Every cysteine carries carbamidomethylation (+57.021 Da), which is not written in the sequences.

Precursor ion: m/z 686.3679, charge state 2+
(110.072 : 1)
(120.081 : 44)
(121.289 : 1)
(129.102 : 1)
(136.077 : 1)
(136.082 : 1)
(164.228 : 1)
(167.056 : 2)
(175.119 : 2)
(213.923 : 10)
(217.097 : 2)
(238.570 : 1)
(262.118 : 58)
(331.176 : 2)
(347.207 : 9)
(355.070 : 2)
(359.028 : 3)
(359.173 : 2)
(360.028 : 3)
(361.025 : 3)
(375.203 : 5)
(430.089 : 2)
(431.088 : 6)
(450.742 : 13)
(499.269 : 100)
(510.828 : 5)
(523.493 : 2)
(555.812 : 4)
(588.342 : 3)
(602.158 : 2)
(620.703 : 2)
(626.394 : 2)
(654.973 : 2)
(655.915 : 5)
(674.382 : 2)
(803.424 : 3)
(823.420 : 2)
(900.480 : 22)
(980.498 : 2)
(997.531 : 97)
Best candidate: GGFLPPEEIKER
Posterior probability: 0.99
Modified residues: none; Chemical formula: C62H98N16O19; Calculated mass: 1370.7194 Da; Precursor error: +1.3 ppm; Cleavages seen: 6 of 11; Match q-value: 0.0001; Protein match: 5'-3' exoribonuclease 2 (Xrn2, Q9DBR1); Taxon: Mus musculus
Assigned peaks:
* 175.119 = y1 +R
* 674.382 = y5
* 803.424 = y6 +E
* 900.480 = y7 +P
* 450.742 = y7 2+
* 997.531 = y8 +P
* 499.269 = y8 2+
* 555.812 = y9 2+ +L
* 262.118 = b3 +GGF
* 375.203 = b4 +L
* 980.498 = y8-NH3
* 347.207 = a4
* 120.081 = immonium F

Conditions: Derived from Mus musculus. The sample: strain: mHippoE-2; material: hippocampal cell line lysate; extract: RNA pulldown, streptavidin-agarose, biotin elution. The enzyme used for digestion was trypsin. Acquisition was done on Q Exactive HF.